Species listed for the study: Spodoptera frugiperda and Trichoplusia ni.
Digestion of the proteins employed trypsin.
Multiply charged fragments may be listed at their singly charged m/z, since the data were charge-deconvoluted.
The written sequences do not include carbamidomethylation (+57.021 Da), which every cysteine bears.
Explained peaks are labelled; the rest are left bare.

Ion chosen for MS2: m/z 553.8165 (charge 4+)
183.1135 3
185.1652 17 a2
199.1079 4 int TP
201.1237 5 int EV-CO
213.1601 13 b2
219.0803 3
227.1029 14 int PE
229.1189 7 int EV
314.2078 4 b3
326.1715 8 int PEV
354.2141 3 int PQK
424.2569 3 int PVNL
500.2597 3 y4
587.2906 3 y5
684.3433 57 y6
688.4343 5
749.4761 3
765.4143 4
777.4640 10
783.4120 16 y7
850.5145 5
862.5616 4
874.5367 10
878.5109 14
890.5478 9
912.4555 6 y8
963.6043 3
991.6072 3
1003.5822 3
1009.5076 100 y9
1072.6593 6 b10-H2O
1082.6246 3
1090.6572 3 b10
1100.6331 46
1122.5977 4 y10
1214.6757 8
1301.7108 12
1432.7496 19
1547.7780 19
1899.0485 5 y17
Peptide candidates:
1. VLTPQKPVNLLPEVPSHTSR: 0.90
Modified residues: none
Molecular formula: C99H166N28O29
Calculated monoisotopic mass: 2211.2376 Da
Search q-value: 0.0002
Organism: Trichoplusia ni
Order not shown by the fragments: V1-L2, P4-L10, H17-R20